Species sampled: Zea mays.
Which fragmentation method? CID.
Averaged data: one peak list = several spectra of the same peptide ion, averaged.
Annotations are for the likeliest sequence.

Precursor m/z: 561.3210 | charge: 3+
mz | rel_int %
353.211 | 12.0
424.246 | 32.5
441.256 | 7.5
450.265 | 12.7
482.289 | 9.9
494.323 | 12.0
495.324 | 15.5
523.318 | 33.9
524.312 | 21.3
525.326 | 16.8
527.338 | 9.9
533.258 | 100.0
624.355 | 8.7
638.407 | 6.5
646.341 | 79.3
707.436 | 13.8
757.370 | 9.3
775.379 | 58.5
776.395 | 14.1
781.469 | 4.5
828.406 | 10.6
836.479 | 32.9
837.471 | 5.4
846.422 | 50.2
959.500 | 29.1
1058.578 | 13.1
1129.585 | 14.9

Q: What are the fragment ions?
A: PAIA internal 353.211, PAIAA internal 424.246, b5 482.289, PAIAAV internal 523.318, y5 533.258, b7 624.355, y6 646.341, y7-H2O 757.370, y7 775.379, y7 iso1 776.395, y8-H2O 828.406, y8 846.422, y9 959.500, y10 1058.578

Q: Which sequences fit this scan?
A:
  SLPAIAAVLAELGETAR, probability 99%

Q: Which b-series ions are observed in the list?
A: b5 and b7.